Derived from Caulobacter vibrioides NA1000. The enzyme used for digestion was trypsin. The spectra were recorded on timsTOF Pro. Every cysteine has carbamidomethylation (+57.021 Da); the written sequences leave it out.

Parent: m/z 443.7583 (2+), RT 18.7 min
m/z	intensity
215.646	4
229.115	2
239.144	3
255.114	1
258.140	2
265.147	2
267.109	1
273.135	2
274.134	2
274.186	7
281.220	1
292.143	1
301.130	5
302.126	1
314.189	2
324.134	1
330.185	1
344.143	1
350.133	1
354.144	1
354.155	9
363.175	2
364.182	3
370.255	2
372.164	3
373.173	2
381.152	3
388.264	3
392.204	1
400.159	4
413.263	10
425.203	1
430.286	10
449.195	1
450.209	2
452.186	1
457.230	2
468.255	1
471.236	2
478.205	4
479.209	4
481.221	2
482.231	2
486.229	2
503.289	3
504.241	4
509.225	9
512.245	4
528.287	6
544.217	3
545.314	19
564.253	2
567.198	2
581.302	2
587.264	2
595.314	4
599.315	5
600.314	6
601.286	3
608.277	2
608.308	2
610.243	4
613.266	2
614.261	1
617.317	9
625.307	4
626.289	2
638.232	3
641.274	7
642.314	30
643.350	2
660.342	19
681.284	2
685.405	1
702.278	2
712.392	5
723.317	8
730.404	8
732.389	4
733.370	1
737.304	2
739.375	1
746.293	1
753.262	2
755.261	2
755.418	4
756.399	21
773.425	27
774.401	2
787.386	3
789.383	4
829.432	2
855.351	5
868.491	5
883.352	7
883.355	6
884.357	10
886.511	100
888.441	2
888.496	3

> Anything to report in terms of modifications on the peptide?
None to report.

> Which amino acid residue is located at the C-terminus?
R (arginine).

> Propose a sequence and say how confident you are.
ILDDVRR
Posterior probability: 0.98
Lower-ranked matches: none close

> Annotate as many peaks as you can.
314.189 is y2-NH3, 344.143 is LDD internal, 413.263 is y3-NH3, 430.286 is y3, 457.230 is b4, 486.229 is DDVR internal, 528.287 is y4-NH3, 545.314 is y4, 660.342 is y5, 712.392 is b6, 755.418 is y6-H2O, 756.399 is y6-NH3, 773.425 is y6, 886.511 is precursor

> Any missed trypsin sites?
The chain stayed uncut after R6, which makes 1.

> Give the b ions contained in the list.
b4 and b6.

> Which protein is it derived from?
ABC transporter ATP-binding protein (CCNA_02173, A0A0H3C9Q6), residues 232 to 238.